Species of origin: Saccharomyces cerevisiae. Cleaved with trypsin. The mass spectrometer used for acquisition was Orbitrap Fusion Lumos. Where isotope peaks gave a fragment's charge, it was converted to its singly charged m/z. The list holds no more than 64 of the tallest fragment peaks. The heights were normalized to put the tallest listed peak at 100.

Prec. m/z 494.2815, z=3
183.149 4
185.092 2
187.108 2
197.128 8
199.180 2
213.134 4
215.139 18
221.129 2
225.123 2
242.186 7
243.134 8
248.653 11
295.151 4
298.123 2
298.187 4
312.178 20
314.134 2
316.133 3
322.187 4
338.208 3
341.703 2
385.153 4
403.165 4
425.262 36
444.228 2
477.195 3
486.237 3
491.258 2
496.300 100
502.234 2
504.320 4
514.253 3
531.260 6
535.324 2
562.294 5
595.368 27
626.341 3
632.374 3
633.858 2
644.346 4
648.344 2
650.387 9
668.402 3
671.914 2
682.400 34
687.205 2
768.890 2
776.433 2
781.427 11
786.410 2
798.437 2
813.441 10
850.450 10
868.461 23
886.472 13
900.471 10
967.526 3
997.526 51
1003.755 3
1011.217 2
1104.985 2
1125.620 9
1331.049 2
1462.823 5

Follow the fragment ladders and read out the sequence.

The neutral mass is 1479.823 Da for the 3+ precursor at m/z 494.2815.

y ions: C-terminus first, starting mass water plus a proton (19.018):
y2 312.178: +293.160 = a gap consistent with H + R
y3 425.262: +113.084 = L/I
y4 496.300: +71.038 = A
y5 595.368: +99.068 = V
y6 682.400: +87.032 = S
y7 813.441: +131.041 = M
y8 900.471: +87.030 = S
y9 997.526: +97.055 = P
y10 1125.620: +128.094 = K
From the final y ion to the whole peptide (MH+): 355.21 = a gap that this step does not resolve

We read the b series from the N-terminus, starting from a proton (1.007):
b2 243.134: +242.127 = a gap consistent with E + L/I, or K + N
b(n) 668.402: +425.268 = a gap that this step does not resolve
b(n) 886.472: +218.070 = a gap consistent with A + M(+15.99), or M + S

b 243.134 plus y 1125.620 differs from the neutral mass plus two protons by 113.08 = L/I

Reading, N- to C-terminus: <gap 242.127>LKPSMSVAL<gap 293.160> (unresolved stretches are given as masses). L = Leu or Ile.

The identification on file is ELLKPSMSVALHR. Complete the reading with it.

- EL: calculated 242.127, observed 242.127
- HR: calculated 293.160, observed 293.160
Calculated mass 1479.823 Da; observed 1479.823 Da.

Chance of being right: 99%
Interpreted peaks:
y4	496.300
y9	997.526
y3	425.262
y6	682.400
y5	595.368
b8-H2O	868.461
y2	312.178
a2	215.139
b8	886.472
y4++	248.653
b7-H2O	781.427
y8	900.471
y7	813.441
b6-H2O	650.387
y10	1125.620
b2	243.134
LK internal	242.186
y3++	213.134
y5++	298.187
y2-NH3	295.151
ALH internal	322.187
PSMS internal	403.165
PSM internal	316.133
b9-H2O	967.526
b3-H2O	338.208
b6	668.402
PS internal	185.092
KPSM internal	444.228
y6++	341.703
b2-H2O	225.123
PSM-H2O internal	298.123
PSMSV internal	502.234
SV internal	187.108